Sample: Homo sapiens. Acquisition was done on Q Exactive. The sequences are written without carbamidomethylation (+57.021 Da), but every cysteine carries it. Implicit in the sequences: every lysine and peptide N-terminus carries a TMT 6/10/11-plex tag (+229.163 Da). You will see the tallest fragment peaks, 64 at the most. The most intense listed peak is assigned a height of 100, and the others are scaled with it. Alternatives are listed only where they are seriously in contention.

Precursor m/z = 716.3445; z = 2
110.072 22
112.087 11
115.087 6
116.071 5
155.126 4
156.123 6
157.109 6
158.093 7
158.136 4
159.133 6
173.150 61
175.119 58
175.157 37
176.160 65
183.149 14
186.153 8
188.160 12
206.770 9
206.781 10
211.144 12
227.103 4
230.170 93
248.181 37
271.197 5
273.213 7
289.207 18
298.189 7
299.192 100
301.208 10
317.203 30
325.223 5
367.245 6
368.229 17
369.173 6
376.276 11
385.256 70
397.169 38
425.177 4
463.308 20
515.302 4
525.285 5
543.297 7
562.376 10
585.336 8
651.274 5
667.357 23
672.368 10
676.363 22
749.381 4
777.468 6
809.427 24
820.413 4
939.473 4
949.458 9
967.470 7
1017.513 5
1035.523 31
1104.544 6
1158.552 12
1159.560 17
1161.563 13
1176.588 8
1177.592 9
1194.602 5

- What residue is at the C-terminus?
  The residue is arginine (R).

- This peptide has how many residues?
  10 residues in total.

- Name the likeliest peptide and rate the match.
  S[+79.9663]PEHSAEPIR
P(correct): 99%

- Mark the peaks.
  y1: 175.119
y3: 385.256
y5: 585.336
y6: 672.368
y7: 809.427
y9: 1035.523
b1: 397.169
y1-H2O: 157.109
y1-NH3: 158.093
y3-H2O: 367.245
y3-NH3: 368.229
y9-H2O: 1017.513
b3-H3PO4: 525.285
b5-H3PO4: 749.381
b6-H3PO4: 820.413
b7-H3PO4: 949.458
a1: 369.173
precursor-H3PO4 2+: 667.357
int. EHSA: 425.177
int. PEHSAE: 651.274
Imm-H: 110.072
Imm-R-NH3: 112.087
tag ion: 230.170

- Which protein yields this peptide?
  Kinase D-interacting substrate of 220 kDa (KIDINS220, Q9ULH0), residues 1555 to 1564.

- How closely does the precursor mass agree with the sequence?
  Taking 716.3452 as the calculated m/z, the error equals -0.9 ppm.

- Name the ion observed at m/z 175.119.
  Ion: y1. m/z: 175.119. Corresponds to the last residue (R), charge 1+.

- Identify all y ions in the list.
  y1, y3, y5, y6, y7 and y9.